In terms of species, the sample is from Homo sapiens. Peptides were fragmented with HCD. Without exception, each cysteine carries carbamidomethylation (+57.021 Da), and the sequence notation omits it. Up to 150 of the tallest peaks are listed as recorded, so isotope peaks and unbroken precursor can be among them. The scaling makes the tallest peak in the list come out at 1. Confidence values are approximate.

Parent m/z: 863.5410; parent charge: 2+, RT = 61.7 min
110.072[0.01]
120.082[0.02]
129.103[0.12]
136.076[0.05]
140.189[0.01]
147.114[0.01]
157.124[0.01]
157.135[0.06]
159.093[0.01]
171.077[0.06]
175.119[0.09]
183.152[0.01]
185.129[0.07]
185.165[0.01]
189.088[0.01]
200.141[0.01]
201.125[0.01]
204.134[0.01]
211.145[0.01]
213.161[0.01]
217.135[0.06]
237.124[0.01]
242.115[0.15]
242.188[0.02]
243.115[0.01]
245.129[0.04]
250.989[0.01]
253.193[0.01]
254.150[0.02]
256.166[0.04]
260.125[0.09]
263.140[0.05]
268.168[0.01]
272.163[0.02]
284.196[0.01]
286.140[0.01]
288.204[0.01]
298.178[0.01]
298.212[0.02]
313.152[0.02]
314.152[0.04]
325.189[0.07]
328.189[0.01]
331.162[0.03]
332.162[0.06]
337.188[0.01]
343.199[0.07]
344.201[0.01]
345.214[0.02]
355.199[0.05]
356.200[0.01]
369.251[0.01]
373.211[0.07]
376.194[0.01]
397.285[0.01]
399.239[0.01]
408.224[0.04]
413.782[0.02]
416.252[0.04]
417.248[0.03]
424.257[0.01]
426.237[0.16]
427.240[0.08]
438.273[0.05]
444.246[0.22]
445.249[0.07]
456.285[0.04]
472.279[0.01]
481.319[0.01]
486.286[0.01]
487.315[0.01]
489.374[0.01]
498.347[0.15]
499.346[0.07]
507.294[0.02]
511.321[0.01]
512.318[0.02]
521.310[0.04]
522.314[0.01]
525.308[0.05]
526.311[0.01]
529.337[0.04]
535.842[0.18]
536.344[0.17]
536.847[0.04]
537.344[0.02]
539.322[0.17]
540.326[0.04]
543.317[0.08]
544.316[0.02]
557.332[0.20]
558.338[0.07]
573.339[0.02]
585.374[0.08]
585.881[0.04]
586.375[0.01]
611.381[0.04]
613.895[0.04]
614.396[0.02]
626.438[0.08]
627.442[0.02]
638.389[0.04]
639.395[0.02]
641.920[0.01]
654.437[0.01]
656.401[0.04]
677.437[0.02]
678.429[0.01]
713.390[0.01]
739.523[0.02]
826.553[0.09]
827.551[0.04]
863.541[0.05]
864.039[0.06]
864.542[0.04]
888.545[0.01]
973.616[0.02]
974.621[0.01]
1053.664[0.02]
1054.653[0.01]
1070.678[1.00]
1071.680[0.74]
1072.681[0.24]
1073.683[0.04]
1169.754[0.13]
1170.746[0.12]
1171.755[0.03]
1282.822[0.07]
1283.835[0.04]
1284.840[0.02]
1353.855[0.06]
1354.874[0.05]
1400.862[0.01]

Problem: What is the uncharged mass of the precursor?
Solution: 1725.067 Da. Working: subtract the proton mass 1.00728 from the m/z, then multiply by 2.

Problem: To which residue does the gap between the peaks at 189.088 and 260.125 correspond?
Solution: They sit 71.037 apart, and that matches alanine (A) (residue mass 71.037).

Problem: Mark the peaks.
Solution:
mz,ion
175.119,y1 +R
288.204,y2 +L
498.347,y4 +PL
626.438,y5 +K
739.523,y6 +I
826.553,y7 +S
973.616,y8 +F
487.315,y8^2+
1070.678,y9 +P
535.842,y9^2+
1169.754,y10 +V
585.374,y10^2+
1282.822,y11 +L
641.920,y11^2+
1353.855,y12 +A
677.437,y12^2+
189.088,b2 +TS
260.125,b3 +A
373.211,b4 +L
444.246,b5 +A
557.332,b6 +L
656.401,b7 +V
481.319,y4-17
171.077,b2-18
242.115,b3-18
355.199,b4-18
426.237,b5-18
539.322,b6-18
638.389,b7-18
345.214,a4
416.252,a5
529.337,a6
863.541,precursor^2+
157.135,int AL-28
183.152,int PL-28
185.129,int AL
185.165,int LV-28
201.125,int SI
211.145,int PL
213.161,int LV
217.135,int PF-28
242.188,int IK
245.129,int PF
254.150,int SAL-18
256.166,int ALA
272.163,int SAL
284.196,int ALV
298.212,int LAL
314.152,int PFS-18
332.162,int PFS
343.199,int SALA
344.201,int VPF
369.251,int ALAL
397.285,int LALV
445.249,int PFSI
573.339,int PFSIK
120.082,imm. F
356.200,b4-18 13C
427.240,b5-18 13C
499.346,y4 13C
536.344,y9^2+ 13C
536.847,y9^2+ 13C2
537.344,y9^2+ 13C3
540.326,b6-18 13C
558.338,b6 13C
585.881,y10^2+ 13C
627.442,y5 13C
639.395,b7-18 13C
827.551,y7 13C
864.039,precursor^2+ 13C
864.542,precursor^2+ 13C2
974.621,y8 13C
1071.680,y9 13C
1072.681,y9 13C2
1073.683,y9 13C3
1283.835,y11 13C
1284.840,y11 13C2

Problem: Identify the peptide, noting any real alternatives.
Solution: TSALALVPFSIKPLLR
Reliability: high

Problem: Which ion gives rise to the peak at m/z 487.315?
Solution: It is y8^2+ at m/z 487.315: the last 8 residues (FSIKPLLR), charge 2+.

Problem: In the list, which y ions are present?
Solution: y1, y2, y4, y5, y6, y7, y8, y9, y10, y11 and y12.